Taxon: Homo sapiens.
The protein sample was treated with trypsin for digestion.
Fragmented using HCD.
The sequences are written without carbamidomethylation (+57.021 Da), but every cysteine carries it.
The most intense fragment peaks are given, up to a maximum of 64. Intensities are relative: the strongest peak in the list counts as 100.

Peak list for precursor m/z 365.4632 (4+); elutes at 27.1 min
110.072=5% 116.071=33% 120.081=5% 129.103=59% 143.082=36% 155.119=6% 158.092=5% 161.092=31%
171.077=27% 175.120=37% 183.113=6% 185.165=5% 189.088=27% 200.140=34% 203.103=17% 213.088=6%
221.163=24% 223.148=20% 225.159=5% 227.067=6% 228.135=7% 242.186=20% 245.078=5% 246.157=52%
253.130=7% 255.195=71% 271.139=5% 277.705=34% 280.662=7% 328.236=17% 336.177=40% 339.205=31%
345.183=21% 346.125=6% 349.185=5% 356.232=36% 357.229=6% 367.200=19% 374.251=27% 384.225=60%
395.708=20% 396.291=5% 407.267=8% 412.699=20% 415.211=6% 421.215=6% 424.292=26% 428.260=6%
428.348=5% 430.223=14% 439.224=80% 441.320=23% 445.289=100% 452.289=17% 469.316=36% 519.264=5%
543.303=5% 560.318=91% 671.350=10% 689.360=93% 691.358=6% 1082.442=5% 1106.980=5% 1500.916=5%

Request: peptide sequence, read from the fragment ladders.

Precursor: m/z 365.4632; charge: 4+; neutral mass: 1457.824 Da.

From the C-terminus, the y series, with water plus one proton (19.018) as its origin:
y1 175.120: +156.102 = R
y2 246.157: +71.037 = A
y3 374.251: +128.094 = K
y4 445.289: +71.038 = A
y5 560.318: +115.029 = D
y6 689.360: +129.042 = E
Final y -> MH+: 769.47 = a gap, not read here

Take a proton (1.007) as the start and read the b series from the N-terminus:
b2 242.186: +241.179 = a gap that may be K + L/I (this step gives no order)
b3 356.232: +114.046 = N
b4 469.316: +113.084 = L/I

Given the precursor mass, the b ion at 469.316 and the y ion at 689.360 break bonds that are 301.16 apart: a gap, not read here

The steps fix [241.179]NL[301.16]EDAKAR, where a mass stands for residues that they leave open. Each L may be isoleucine.

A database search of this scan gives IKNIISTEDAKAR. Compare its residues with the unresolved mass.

IK accounts for the 241.179 gap (calc. 241.179).
IST accounts for the 301.16 gap (calc. 301.164).
Calculated mass 1457.820 Da; observed 1457.824 Da.

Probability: 95%
Peak annotations: 158.092 [y1-NH3], 161.092 [int. ST-CO], 171.077 [int. ST-H2O], 175.120 [y1], 189.088 [int. ST], 200.140 [int. AK], 223.148 [y4^2], 225.159 [b2-NH3], 227.067 [int. ED-H2O], 228.135 [int. NI], 242.186 [b2], 245.078 [int. ED], 246.157 [y2], 280.662 [y5^2], 328.236 [a3], 336.177 [y6-H2O^2], 339.205 [b3-NH3], 345.183 [y6^2], 346.125 [int. TED], 356.232 [b3], 357.229 [y3-NH3], 374.251 [y3], 395.708 [y7^2], 428.260 [y4-NH3], 430.223 [y8-H2O^2], 439.224 [y8^2], 441.320 [a4], 445.289 [y4], 452.289 [b4-NH3], 469.316 [b4], 543.303 [b10^2], 560.318 [y5], 671.350 [y6-H2O], 689.360 [y6]